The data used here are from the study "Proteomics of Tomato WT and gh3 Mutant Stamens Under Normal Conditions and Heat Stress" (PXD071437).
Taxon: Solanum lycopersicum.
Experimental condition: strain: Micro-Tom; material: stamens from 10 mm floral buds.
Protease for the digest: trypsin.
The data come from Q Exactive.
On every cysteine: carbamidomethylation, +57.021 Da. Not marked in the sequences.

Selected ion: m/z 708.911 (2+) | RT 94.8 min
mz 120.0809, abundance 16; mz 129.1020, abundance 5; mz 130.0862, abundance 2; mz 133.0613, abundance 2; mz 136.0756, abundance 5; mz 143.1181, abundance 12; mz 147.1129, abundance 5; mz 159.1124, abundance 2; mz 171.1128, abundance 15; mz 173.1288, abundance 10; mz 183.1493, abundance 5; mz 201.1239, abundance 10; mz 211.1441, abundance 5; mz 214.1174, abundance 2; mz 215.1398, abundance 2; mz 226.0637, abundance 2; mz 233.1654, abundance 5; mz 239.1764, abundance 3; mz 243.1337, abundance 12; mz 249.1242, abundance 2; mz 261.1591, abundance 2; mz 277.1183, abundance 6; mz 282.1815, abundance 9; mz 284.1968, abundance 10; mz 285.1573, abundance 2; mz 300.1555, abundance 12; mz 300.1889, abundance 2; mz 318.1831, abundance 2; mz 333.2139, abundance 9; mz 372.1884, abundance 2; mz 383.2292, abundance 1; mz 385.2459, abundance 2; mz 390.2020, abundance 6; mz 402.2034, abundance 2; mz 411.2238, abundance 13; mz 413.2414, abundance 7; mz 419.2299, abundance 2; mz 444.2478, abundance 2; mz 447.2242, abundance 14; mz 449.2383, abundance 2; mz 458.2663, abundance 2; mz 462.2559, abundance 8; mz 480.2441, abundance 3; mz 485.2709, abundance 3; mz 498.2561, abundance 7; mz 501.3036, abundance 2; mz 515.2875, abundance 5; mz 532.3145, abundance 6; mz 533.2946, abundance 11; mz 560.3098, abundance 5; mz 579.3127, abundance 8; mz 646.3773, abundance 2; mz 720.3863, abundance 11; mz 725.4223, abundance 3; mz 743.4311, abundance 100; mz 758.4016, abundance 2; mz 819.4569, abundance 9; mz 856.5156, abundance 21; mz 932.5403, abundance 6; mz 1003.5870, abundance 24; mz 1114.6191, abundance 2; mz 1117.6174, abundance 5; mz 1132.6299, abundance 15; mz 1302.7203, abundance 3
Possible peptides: {"SLVNALVGTLTGSGK": 0.90}
Mods: none | Monoisotopic mass: 1415.7984 Da | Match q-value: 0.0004 | Protein: Proteasome-associated protein ECM29 homolog (A0A3Q7IYE0) | Observed mass: 1415.807 Da | Residues the ladder does not order: S1-L2, G8-L10, T11-G14
Labelled peaks: y11+ at 1003.5870; y8+ at 720.3863; b2+ at 201.1239; a2+ at 173.1288; y9+ at 819.4569; b3-H2O+ at 282.1815; y10+ at 932.5403; y1-H2O+ at 129.1020; y1+ at 147.1129; y12+ at 1117.6174; b5+ at 485.2709; b3+ at 300.1889; y5+ at 449.2383; VNA internal at 285.1573; y10-NH3++ at 458.2663; y1-NH3+ at 130.0862
Probable second peptide in the scan: LGIEFIPLAESVK, 2+, precursor 708.41. Ions: b2+ at 171.1128; b3+ at 284.1968; y3+ at 333.2139; b4+ at 413.2414; y4+ at 462.2559; y5+ at 533.2946; b5+ at 560.3098; y6+ at 646.3773; y7+ at 743.4311; y8+ at 856.5156; y10+ at 1132.6299